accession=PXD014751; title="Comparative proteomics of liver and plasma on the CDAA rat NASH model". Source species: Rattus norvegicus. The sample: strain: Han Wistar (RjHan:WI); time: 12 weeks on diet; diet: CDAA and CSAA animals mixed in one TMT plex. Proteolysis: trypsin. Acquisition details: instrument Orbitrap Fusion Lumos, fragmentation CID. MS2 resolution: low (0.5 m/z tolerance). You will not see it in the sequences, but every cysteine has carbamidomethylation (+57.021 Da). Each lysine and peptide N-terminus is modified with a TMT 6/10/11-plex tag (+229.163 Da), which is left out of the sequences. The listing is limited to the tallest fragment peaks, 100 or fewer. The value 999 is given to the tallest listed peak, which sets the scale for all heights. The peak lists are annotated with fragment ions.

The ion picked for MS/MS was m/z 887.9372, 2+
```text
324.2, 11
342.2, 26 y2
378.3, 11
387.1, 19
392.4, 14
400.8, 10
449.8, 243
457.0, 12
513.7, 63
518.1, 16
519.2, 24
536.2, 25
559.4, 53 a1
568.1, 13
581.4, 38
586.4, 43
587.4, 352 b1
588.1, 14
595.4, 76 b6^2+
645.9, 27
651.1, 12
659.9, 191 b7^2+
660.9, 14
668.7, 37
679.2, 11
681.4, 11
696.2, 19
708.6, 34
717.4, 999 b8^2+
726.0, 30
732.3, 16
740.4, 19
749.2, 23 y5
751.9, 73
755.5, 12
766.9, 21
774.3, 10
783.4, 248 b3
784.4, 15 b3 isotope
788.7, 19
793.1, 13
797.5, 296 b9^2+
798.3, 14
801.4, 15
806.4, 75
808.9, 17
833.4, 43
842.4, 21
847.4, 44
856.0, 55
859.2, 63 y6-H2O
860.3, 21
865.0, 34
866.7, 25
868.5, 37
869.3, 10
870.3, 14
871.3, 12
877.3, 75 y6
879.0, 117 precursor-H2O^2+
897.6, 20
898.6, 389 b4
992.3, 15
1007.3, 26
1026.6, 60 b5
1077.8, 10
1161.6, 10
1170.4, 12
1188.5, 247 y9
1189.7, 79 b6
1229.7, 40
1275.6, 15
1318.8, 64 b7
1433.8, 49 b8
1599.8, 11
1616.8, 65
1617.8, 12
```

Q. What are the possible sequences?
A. KPVDQYEDCY
Match confidence: 99%

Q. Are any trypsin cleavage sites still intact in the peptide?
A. Count: 0.

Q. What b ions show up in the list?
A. b1, b3, b4, b5, b6, b7, b8 and b9.

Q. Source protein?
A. Serotransferrin (Tf, P12346), residues 252 to 261; number of other genes with the same peptide: 1.

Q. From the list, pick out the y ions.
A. y2, y5, y6 and y9.